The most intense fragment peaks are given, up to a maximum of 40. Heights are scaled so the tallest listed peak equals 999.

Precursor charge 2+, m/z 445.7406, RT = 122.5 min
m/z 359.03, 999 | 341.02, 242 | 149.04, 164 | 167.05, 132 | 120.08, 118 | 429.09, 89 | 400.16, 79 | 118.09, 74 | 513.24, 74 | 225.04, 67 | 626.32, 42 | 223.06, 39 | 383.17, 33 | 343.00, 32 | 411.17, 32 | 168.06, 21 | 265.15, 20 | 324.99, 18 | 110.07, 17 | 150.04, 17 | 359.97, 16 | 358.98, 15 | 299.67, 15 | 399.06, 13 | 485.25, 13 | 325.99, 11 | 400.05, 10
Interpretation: DFHILFV
Probability: 70%
Also possible: none in contention
Peak assignments:
m/z 359.03, 999 (unknown) | 341.02, 242 (unknown) | 149.04, 164 (unknown) | 167.05, 132 (unknown) | 120.08, 118 (immonium F) | 429.09, 89 (unknown) | 400.16, 79 (b3) | 118.09, 74 (y1) | 513.24, 74 (b4) | 225.04, 67 (unknown) | 626.32, 42 (unknown) | 223.06, 39 (unknown) | 383.17, 33 (unknown) | 343.00, 32 (unknown) | 411.17, 32 (unknown) | 168.06, 21 (unknown) | 265.15, 20 (y2) | 324.99, 18 (unknown) | 110.07, 17 (immonium H) | 150.04, 17 (unknown) | 359.97, 16 (unknown) | 358.98, 15 (unknown) | 299.67, 15 (unknown) | 399.06, 13 (unknown) | 485.25, 13 (a4) | 325.99, 11 (unknown) | 400.05, 10 (unknown)

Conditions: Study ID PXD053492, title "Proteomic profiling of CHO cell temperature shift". Organism(s): Cricetulus griseus. Experimental condition: strain: CHO-K1 (monoclonal antibody producing); material: cells; medium: SFM-II; treatment: 37 °C (no shift). The sample was digested using trypsin. Run on Orbitrap Eclipse, fragmented with HCD.